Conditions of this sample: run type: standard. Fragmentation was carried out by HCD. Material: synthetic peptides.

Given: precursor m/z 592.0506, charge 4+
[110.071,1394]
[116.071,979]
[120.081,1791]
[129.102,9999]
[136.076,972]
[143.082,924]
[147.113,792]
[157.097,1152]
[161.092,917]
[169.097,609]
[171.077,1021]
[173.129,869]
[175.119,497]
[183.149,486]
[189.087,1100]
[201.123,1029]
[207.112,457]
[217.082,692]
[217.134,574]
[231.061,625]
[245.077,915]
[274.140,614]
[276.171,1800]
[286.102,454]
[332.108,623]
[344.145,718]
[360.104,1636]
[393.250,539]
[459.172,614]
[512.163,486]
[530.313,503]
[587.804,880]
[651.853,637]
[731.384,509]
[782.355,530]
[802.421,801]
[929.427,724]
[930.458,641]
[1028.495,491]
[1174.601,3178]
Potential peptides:
* GVISTDDEVFKPFQANSHFVK | 0.90
Elemental formula: C108H161N27O33
Theoretical neutral mass: 2364.1750 Da
Intensity explained: 79%
Bonds covered: 8 of 20
Peaks accounted for: a2 129.102, y10 1174.601, internal FK 276.171, imm(F) 120.081, internal DDE 360.104, imm(H) 110.071, b2 157.097, internal ST 189.087, internal IS 201.123, internal ST-H2O 171.077, internal ST-CO 161.092, internal DE 245.077, y10++ 587.804, internal IS-CO 173.129, y7 802.421, y1 147.113, internal DEV 344.145, internal TD 217.082, y11++ 651.853, internal DD 231.061, internal TDD 332.108, internal DDEV 459.172, y3 393.250, y6 731.384, y4 530.313